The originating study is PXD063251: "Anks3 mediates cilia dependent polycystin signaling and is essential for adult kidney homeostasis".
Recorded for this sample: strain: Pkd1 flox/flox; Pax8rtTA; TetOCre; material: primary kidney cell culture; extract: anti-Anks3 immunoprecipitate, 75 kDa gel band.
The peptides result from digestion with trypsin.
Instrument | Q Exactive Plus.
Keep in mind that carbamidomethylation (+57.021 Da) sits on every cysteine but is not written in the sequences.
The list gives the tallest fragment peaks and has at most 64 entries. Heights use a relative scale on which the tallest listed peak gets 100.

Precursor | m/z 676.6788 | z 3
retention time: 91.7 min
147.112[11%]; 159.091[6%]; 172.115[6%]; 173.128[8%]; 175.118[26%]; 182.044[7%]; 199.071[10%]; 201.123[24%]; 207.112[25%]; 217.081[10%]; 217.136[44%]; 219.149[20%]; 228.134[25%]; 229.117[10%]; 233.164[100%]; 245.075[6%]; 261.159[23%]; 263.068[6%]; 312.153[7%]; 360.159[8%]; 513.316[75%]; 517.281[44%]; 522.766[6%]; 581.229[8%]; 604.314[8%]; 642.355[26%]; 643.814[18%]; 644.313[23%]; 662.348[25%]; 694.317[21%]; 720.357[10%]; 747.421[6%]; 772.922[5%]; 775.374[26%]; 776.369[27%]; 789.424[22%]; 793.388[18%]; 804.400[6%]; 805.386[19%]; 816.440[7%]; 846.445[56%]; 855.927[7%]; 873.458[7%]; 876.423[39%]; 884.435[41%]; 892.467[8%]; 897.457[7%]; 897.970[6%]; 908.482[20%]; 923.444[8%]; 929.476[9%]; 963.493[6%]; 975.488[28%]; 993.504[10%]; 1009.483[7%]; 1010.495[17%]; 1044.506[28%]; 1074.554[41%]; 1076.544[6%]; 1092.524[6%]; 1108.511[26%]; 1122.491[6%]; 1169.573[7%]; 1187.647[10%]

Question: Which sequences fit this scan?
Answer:
- FLGPSDSHIVVASNSPCLK: 99%

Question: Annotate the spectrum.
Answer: 147.112 = y1 | 233.164 = a2 | 261.159 = b2 | 517.281 = y4 | 604.314 = y5 | 805.386 = y7 | 855.927 = y16 2+ | 876.423 = y8 | 884.435 = y17 2+ | 975.488 = y9 | 1074.554 = y10 | 1187.647 = y11